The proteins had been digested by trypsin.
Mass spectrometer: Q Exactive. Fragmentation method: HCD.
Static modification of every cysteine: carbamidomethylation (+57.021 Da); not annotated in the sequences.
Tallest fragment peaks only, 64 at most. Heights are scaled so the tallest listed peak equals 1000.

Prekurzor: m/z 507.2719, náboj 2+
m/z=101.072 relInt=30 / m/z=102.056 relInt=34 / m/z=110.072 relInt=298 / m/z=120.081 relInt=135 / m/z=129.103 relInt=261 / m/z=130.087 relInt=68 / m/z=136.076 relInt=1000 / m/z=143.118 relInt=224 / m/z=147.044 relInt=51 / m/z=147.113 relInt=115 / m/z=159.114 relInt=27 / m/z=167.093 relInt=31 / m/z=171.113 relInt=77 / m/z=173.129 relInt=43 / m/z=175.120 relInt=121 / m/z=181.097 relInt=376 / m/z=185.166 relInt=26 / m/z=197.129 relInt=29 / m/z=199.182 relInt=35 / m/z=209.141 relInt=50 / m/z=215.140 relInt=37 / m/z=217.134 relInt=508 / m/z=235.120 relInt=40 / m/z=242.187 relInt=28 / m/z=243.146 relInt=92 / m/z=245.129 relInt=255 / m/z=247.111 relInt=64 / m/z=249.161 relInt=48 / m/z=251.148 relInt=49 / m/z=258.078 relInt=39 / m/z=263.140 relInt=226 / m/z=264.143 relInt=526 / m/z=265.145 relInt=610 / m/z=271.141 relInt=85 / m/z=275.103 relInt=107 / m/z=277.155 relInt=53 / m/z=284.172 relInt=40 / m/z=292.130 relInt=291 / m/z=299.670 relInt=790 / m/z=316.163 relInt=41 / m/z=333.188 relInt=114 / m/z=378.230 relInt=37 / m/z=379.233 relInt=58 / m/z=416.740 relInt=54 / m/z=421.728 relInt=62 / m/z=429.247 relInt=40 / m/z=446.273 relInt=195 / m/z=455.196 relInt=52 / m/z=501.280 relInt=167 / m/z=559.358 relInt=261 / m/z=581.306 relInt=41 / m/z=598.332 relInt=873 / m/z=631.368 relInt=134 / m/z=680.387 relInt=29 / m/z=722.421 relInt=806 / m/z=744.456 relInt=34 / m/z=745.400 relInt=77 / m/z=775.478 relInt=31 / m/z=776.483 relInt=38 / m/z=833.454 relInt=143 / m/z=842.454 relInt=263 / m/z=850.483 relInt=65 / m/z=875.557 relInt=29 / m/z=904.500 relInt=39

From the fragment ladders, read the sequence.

The precursor, m/z 507.2719 with charge state 2+, has neutral mass 1012.529 Da.

We read the y series from the C-terminus, starting from water plus a proton (19.018):
y1 175.120: +156.102 = R
y3 333.188: +158.068 = a gap that fits A + S, or G + T (order open)
y4 446.273: +113.085 = L/I
y5 559.358: +113.085 = L/I
y6 722.421: +163.063 = Y
y7 850.483: +128.062 = Q
Gap from the last y ion to MH+: 163.05 = Y

b ions in order from the N-terminus, measured from a proton (1.007):
b2 292.130: +291.123 = a gap that fits Q + Y (order open)
b3 455.196: +163.066 = Y

Reading, N- to C-terminus: YQYLL[158.068]R (unresolved stretches are given as masses). Any L could be I.

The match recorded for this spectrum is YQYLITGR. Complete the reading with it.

The gap of 158.068 is TG, calculated 158.069.
Whole peptide: calculated 1012.534 Da, measured 1012.529.

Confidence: 90%
Runners-up: YQYLLTGR, 5%
Explained peaks for the first candidate:
y1+ +R	175.120
y3+ +TG	333.188
y4+ +I	446.273
y5+ +L	559.358
y6+ +Y	722.421
y7+ +Q	850.483
b2+ +YQ	292.130
b3+ +Y	455.196
y3-NH3+	316.163
y4-NH3+	429.247
y7-NH3+	833.454
y7-H2O++	416.740
b2-NH3+	275.103
imm Q	101.072
imm Y	136.076